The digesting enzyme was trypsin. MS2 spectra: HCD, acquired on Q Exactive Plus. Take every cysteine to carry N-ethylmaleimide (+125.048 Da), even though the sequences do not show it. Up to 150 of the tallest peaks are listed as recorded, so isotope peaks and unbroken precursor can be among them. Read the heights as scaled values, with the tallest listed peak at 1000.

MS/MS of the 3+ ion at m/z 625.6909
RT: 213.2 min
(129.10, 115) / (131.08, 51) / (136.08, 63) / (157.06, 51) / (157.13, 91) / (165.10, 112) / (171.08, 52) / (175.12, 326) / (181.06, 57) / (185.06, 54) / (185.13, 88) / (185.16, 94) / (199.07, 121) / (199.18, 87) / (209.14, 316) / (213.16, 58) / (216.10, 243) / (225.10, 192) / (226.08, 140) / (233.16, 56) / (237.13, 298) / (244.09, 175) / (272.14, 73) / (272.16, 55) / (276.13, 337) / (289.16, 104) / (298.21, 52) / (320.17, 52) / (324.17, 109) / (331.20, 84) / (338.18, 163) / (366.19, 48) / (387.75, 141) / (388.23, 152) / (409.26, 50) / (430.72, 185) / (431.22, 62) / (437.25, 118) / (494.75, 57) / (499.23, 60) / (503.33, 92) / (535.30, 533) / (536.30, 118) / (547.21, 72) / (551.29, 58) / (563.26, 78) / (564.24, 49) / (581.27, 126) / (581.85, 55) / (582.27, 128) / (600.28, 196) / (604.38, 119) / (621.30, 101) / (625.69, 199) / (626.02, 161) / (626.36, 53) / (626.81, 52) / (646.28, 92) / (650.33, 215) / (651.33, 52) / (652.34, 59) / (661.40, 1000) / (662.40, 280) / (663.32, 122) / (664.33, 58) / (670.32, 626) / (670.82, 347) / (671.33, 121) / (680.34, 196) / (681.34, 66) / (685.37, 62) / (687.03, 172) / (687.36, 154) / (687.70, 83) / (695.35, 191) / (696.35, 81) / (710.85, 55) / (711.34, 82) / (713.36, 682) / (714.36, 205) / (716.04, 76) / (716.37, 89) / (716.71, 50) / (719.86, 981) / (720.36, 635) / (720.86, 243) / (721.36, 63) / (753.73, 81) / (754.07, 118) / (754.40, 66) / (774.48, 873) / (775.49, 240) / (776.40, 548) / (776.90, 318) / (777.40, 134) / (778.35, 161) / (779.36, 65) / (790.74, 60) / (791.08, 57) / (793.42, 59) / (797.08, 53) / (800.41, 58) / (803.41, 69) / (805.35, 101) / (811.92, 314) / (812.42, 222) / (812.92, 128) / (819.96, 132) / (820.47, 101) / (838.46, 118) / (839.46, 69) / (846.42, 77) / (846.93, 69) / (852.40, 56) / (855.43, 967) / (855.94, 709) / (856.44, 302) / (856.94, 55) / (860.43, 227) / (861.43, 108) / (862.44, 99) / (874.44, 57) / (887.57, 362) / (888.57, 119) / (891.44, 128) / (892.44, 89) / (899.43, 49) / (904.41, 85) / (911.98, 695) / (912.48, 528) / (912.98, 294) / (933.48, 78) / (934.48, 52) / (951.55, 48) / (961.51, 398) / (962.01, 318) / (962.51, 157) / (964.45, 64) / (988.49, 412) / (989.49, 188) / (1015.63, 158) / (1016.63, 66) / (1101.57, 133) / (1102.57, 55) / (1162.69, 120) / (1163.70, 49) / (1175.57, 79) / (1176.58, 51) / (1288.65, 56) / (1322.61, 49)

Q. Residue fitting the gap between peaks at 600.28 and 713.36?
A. The interval measures 113.08 and matches leucine or isoleucine (L/I), residue mass 113.08.

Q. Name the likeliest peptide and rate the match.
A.
1. HVFDTIFQILGTSIKR 90%

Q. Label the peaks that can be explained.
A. y1 175.12 | a2 209.14 | b2 237.13 | int(LGT) 272.16 | y6++ 331.20 | b3-H2O 366.19 | y7++ 387.75 | b7++ 430.72 | b7++ isotope 431.22 | b8++ 494.75 | b4 499.23 | y4 503.33 | b9++ 551.29 | y10++ 581.85 | b5-H2O 582.27 | b5 600.28 | y5 604.38 | prec+++ 625.69 | prec+++ isotope 626.02 | prec+++ 2nd isotope 626.36 | y6 661.40 | y6 isotope 662.40 | a6 685.37 | b6-H2O 695.35 | b6-H2O isotope 696.35 | b6 713.36 | b6 isotope 714.36 | y7 774.48 | y7 isotope 775.49 | y14++ 819.96 | y14++ isotope 820.47 | b7 860.43 | b7 isotope 861.43 | b7 2nd isotope 862.44 | y8 887.57 | y8 isotope 888.57 | b8 988.49 | b8 isotope 989.49 | y9 1015.63 | y9 isotope 1016.63 | b9 1101.57 | b9 isotope 1102.57 | y10 1162.69 | y10 isotope 1163.70